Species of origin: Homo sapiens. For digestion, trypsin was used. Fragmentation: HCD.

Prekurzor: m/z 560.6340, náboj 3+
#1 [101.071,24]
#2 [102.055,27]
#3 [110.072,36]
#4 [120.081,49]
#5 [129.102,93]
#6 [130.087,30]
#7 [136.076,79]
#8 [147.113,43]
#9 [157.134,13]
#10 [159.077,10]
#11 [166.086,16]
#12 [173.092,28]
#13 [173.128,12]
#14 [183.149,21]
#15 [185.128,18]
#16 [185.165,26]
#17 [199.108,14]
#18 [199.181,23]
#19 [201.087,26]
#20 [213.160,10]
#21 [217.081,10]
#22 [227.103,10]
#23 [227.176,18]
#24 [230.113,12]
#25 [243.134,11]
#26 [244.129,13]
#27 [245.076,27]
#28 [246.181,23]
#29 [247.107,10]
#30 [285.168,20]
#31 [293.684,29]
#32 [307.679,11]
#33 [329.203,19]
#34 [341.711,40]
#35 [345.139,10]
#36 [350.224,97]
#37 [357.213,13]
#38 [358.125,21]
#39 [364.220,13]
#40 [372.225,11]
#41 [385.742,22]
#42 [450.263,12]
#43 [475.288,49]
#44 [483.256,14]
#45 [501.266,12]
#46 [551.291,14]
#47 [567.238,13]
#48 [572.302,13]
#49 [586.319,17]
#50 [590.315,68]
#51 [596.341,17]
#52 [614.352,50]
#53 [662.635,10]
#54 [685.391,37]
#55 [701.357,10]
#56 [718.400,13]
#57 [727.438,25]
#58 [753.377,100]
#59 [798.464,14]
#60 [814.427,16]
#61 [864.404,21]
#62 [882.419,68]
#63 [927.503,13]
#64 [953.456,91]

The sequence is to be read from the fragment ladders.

Precursor m/z 560.6340, charge 3+, neutral mass 1678.880 Da.

y series, reading in from the C-terminus, initial value water plus a proton (19.018):
y1 147.113: +128.095 = K
y2 246.181: +99.068 = V
y4 475.288: +229.107 = possibly Q + T
y5 590.315: +115.027 = D
y6 753.377: +163.062 = Y
y7 882.419: +129.042 = E
y8 953.456: +71.037 = A
From the end of the y ladder to the whole peptide (MH+): 726.43 = a gap that this step does not resolve

b ladder (N-terminus first), start = proton (1.007):
b2 244.129: +243.122 = possibly D + K, or R + S
b3 372.225: +128.096 = K
b4 501.266: +129.041 = E
b5 614.352: +113.086 = L/I
b6 727.438: +113.086 = L/I
b7 798.464: +71.026 = A

That gives [243.122]KELLAEYD[229.107]VK; these steps do not settle the rest. Each L may be isoleucine.

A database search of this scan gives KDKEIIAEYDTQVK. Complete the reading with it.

Gap 243.122 -> KD (243.122)
Gap 229.107 -> TQ (229.106)
Peptide mass: 1678.878 Da (calculated).

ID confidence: very strong, 98%
Assigned peaks:
101.07 Imm-Q
102.06 Imm-E
129.10 y1-H2O
130.09 y1-NH3
136.08 Imm-Y
147.11 y1
157.13 int IA-CO
173.09 int AE-CO
185.13 int IA
199.18 int II-CO
201.09 int AE
217.08 int DT
227.10 b2-NH3
227.18 int II
230.11 int TQ
243.13 int EI
244.13 b2
246.18 y2
307.68 b5++
345.14 int DTQ
357.21 y3-NH3
364.22 b6++
372.23 b3
475.29 y4
483.26 b4-H2O
501.27 b4
572.30 y5-H2O
590.32 y5
596.34 b5-H2O
614.35 b5
727.44 b6
753.38 y6
798.46 b7
864.40 y7-H2O
882.42 y7
953.46 y8